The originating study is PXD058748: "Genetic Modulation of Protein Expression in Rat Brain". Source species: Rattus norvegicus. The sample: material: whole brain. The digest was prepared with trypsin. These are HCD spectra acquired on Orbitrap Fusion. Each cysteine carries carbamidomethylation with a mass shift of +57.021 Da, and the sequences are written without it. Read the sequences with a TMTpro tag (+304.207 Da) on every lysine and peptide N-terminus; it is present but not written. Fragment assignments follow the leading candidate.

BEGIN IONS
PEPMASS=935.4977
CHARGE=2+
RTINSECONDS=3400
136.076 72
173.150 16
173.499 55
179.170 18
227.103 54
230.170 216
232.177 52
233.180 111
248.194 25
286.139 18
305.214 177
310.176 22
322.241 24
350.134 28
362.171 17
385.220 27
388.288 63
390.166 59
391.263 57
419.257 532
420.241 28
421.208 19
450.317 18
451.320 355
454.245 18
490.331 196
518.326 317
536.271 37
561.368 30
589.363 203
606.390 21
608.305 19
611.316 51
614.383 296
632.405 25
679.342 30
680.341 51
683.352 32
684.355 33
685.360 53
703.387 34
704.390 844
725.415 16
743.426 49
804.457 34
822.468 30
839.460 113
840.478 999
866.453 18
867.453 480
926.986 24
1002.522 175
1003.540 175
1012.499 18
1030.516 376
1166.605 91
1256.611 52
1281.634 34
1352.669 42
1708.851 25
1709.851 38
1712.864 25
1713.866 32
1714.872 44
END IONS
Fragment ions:
y1 +K: 451.32
y2 +Y: 614.38
y3 +E: 743.43
y4 +P: 840.48
y5 +Y: 1003.54
y6 +Y: 1166.61
y7 +D: 1281.63
y8 +A: 1352.67
b1 +N: 419.26
b2 +V: 518.33
b3 +A: 589.36
b4 +D: 704.39
b5 +Y: 867.45
b6 +Y: 1030.52
b8 +PE: 1256.61
y3-H2O: 725.42
y4-H2O: 822.47
b6-H2O: 1012.50
a1: 391.26
a2: 490.33
a3: 561.37
a5: 839.46
a6: 1002.52
precursor-NH3++: 926.99
int(PE): 227.10
int(VAD): 286.14
int(ADY): 350.13
int(YPE): 390.17
immonium Y: 136.08
whole tag: 305.21
Call: NVADYYPEYK
Estimated confidence: 0.99
Modified residues: only the fixed ones
Chemical formula: C75[13C]14H130N14[15N]4O25
Monoisotopic mass: 1868.9806 Da
Error: +0.2 ppm
Matched intensity: 82%
Bond coverage: 9 of 9
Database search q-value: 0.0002
Observed mass: 1868.981 Da